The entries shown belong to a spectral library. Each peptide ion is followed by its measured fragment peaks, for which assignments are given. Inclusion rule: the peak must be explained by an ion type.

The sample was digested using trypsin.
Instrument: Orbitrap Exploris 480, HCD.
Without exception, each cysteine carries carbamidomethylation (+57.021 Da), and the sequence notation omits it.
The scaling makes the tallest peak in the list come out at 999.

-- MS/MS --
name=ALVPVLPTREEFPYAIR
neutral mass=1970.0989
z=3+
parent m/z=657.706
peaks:
120.0807:20 (imm. F);
157.1334:225 (a2);
169.1334:157 (int VP-CO);
175.1187:50 (y1);
185.1284:369 (b2);
197.1283:179 (int VP);
261.1257:10 (int PY);
284.1965:51 (b3);
310.1817:16 (y5(2+));
310.2123:46 (int LVP);
563.3096:110 (y14(3+));
563.6440:125 (y14(3+) 13C);
619.3557:31 (y5);
681.3481:15 (y11-NH3(2+));
689.8588:287 (y11(2+));
737.8903:13 (y12-NH3(2+));
746.4008:284 (y12(2+));
766.4241:23 (y6);
795.9349:139 (y13(2+));
835.9509:22 (y14-NH3(2+));
844.4624:999 (y14(2+));
893.9949:79 (y15(2+));
1361.6836:16 (y11-NH3)
Reliability: almost certain

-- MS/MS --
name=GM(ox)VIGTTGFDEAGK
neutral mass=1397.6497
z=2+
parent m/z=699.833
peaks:
120.0807:37 (imm. F);
129.1022:38 (y1-H2O);
141.0658:50 (b2-CH4SO);
147.1127:37 (y1);
185.1647:104 (int VI-CO);
204.1342:60 (y2);
205.0643:999 (b2);
213.1596:47 (int VI);
240.1341:41 (b3-CH4SO);
275.1711:71 (y3);
276.1375:97 (a3);
304.1325:680 (b3);
353.2182:19 (b4-CH4SO);
386.2029:19 (y4-H2O);
389.2214:86 (a4);
404.2138:69 (y4);
410.2400:15 (b5-CH4SO);
417.2162:52 (b4);
519.2408:72 (y5);
539.2653:18 (y11-H2O(2+));
666.3076:34 (y6);
667.8328:39 (precursor-CH4SO(2+));
723.3298:149 (y7);
824.3779:162 (y8);
925.4254:137 (y9);
964.4354:125 (y10-H2O);
982.4473:878 (y10);
1077.5205:66 (y11-H2O);
1095.5315:389 (y11);
1176.5891:23 (y12-H2O);
1194.5999:147 (y12)
Reliability: almost certain

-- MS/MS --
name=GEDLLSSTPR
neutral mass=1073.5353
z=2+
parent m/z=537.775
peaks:
102.0547:53 (imm. E);
159.0765:191 (a2);
175.1190:88 (y1);
187.0713:309 (b2);
201.1234:135 (int LS);
229.1185:90 (int DL);
245.0770:38 (int ED);
255.1466:80 (y2-NH3);
272.1718:99 (y2);
284.0876:45 (b3-H2O);
302.0983:591 (b3);
373.2198:54 (y3);
387.1875:136 (a4);
415.1825:146 (b4);
460.2517:178 (y4);
528.7698:39 (precursor-H2O(2+));
547.2836:999 (y5);
642.3580:41 (y6-H2O);
660.3679:716 (y6);
773.4531:137 (y7);
888.4781:289 (y8)
Reliability: almost certain

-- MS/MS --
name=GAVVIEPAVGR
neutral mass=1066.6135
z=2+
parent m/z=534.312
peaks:
101.0709:47 (a2);
129.0658:67 (b2);
175.1189:170 (y1);
200.1390:39 (a3);
228.1342:667 (b3);
232.1402:57 (y2);
250.1528:50 (y5(2+));
299.2077:107 (a4);
327.2026:232 (b4);
499.2988:790 (y5);
610.3323:73 (y6-H2O);
628.3416:544 (y6);
741.4255:999 (y7);
840.4938:469 (y8)
Reliability: almost certain